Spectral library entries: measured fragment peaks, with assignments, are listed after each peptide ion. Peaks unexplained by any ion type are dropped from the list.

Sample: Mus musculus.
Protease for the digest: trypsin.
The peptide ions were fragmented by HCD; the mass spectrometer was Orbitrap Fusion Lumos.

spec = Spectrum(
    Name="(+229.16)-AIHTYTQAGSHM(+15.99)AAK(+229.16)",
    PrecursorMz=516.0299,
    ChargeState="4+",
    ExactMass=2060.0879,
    peaks=[(136.08, 0.17, "imm Y"), (197.10, 0.05, "internal SH-CO"), (225.10, 0.03, "internal SH"), (230.11, 0.06, "internal TQ"), (230.17, 0.22, "tag ion"), (237.12, 0.20, "internal TY-CO"), (265.12, 0.05, "internal TY"), (273.21, 0.09, "a1"), (276.18, 0.39, "b3++"), (301.21, 0.37, "b1"), (317.70, 0.33, "b4-H2O++"), (326.70, 0.31, "b4++"), (369.73, 0.10, "y5-CH4SO++"), (376.28, 0.38, "y1"), (386.30, 0.19, "a2"), (399.23, 0.05, "b5-H2O++"), (401.73, 0.06, "y5++"), (408.24, 0.05, "b5++"), (414.29, 1.00, "b2"), (445.24, 0.04, "y6++"), (447.31, 0.57, "y2"), (449.75, 0.18, "b6-H2O++"), (458.76, 0.05, "b6++"), (513.78, 0.14, "b7-H2O++"), (518.35, 0.91, "y3"), (522.79, 0.10, "b7++"), (523.36, 0.12, "a3"), (549.30, 0.05, "b8-H2O++"), (549.80, 0.07, "b8-H2O++ iso1"), (551.35, 0.38, "b3"), (558.31, 0.07, "b8++"), (558.81, 0.07, "b8++ iso1"), (564.79, 0.03, "y9-NH3++"), (577.81, 0.06, "b9-H2O++"), (578.31, 0.07, "b9-H2O++ iso1"), (586.82, 0.04, "b9++"), (591.83, 0.15, "y10-CH4SO++"), (592.33, 0.18, "y10-CH4SO++ iso1"), (601.39, 0.71, "y4-CH4SO"), (621.33, 0.09, "b10-H2O++"), (621.83, 0.13, "b10-H2O++ iso1"), (623.82, 0.04, "y10++"), (624.33, 0.06, "y10++ iso1"), (634.39, 0.06, "b4-H2O"), (652.40, 0.11, "b4"), (665.39, 0.13, "y4"), (738.45, 0.10, "y5-CH4SO"), (815.46, 0.06, "b5"), (882.50, 0.08, "y7-CH4SO"), (898.50, 0.04, "b6-H2O"), (916.51, 0.03, "b6"), (953.54, 0.07, "y8-CH4SO")]
)
Probability: 0.99

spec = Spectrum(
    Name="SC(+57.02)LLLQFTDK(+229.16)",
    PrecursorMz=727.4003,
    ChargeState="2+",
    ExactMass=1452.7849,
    peaks=[(120.08, 0.05, "imm F"), (133.04, 0.04, "imm C(cam)"), (199.18, 0.18, "internal LL-CO"), (220.07, 0.09, "a2"), (227.18, 0.16, "internal LL"), (230.17, 0.51, "tag ion"), (242.15, 0.07, "internal LQ"), (246.13, 0.07, "internal C(+57.02)L-CO"), (248.07, 1.00, "b2"), (274.12, 0.07, "internal C(+57.02)L"), (276.13, 0.02, "internal QF"), (333.16, 0.02, "a3"), (340.26, 0.02, "internal LLL"), (343.14, 0.08, "b3-H2O"), (355.23, 0.03, "internal LLQ"), (361.15, 0.85, "b3"), (376.28, 0.98, "y1"), (387.21, 0.09, "internal C(+57.02)LL"), (425.24, 0.03, "y5-H2O++"), (446.24, 0.06, "a4"), (456.23, 0.04, "b4-H2O"), (474.24, 0.16, "b4"), (491.30, 0.28, "y2"), (574.34, 0.02, "y3-H2O"), (587.32, 0.02, "b5"), (592.35, 0.63, "y3"), (721.41, 0.06, "y4-H2O"), (722.39, 0.02, "y4-NH3"), (739.42, 0.83, "y4"), (849.47, 0.17, "y5-H2O"), (850.45, 0.32, "y5-NH3"), (867.48, 0.55, "y5"), (945.49, 0.07, "b8-H2O"), (962.55, 0.02, "y6-H2O"), (980.56, 0.53, "y6"), (1093.64, 0.15, "y7"), (1206.73, 0.03, "y8")]
)
Probability: 0.99